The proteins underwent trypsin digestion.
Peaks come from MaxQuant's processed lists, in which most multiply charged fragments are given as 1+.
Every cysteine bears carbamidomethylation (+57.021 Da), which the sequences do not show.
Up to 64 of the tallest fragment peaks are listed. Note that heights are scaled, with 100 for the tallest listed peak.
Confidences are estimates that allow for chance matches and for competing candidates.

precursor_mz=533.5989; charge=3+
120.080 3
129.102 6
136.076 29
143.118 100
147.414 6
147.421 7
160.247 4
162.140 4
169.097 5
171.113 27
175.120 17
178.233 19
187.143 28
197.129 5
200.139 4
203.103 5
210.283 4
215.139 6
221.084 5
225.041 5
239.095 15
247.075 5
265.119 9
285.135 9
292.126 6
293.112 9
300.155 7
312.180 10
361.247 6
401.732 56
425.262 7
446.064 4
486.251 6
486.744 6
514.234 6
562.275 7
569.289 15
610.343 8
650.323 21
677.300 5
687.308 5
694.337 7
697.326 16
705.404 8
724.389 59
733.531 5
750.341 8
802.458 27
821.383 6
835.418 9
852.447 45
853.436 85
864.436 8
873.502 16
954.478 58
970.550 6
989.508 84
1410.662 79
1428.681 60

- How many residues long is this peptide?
  Residue count: 13.

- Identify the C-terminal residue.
  Arginine [R].

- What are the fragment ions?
  175.120  y1 +R
312.180  y2 +H
425.262  y3 +I
610.343  y5 +GQ
724.389  y6 +N
852.447  y7 +Q
989.508  y8 +H
650.323  y10++ +YF
1428.681  y11 +E
171.113  b2 +GL
300.155  b3 +E
835.418  y7-NH3
486.744  y8-NH3++
1410.662  y11-H2O
143.118  a2
265.119  internal EY-CO
285.135  internal FH
293.112  internal EY
120.080  F immonium
136.076  Y immonium

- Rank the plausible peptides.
  GLEYFHQNGQIHR
Confidence in the match: 0.99